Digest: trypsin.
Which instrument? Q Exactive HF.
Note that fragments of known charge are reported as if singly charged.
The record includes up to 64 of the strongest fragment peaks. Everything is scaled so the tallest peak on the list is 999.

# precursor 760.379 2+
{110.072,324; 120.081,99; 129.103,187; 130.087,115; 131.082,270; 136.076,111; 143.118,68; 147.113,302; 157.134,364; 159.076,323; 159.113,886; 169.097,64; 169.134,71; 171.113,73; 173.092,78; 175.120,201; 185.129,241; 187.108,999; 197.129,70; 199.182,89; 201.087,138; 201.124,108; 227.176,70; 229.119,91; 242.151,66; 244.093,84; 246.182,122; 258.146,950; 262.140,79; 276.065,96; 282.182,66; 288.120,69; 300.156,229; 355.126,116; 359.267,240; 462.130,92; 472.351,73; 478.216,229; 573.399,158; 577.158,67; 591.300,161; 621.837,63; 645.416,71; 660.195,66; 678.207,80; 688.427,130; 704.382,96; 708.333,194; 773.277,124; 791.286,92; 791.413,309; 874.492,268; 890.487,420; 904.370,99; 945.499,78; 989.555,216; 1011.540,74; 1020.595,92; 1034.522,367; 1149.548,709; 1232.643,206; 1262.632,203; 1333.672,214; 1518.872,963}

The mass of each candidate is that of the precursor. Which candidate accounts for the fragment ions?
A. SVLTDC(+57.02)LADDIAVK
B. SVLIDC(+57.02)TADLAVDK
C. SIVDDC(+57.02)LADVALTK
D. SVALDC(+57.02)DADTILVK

(D)
Matched b and y ion counts: 4 for A, 4 for B, 2 for C and 13 for D.

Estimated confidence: 90%
Explained peaks:
187.108: b2
258.146: b3
159.113: a2
1149.548: y10
1034.522: y9
157.134: internal AL-CO
147.113: y1
874.492: y8
185.129: internal AL
359.267: y3
300.156: internal ALD
1333.672: y12
1262.632: y11
129.103: y1-H2O
573.399: y5
688.427: y6
246.182: y2
130.087: y1-NH3
201.124: internal LD-CO
276.065: internal DC(+57.02)
462.130: internal DC(+57.02)DA
229.119: internal LD
199.182: internal IL-CO
171.113: internal VA
472.351: y4
227.176: internal IL
288.120: internal ADT
143.118: internal VA-CO
169.097: b2-H2O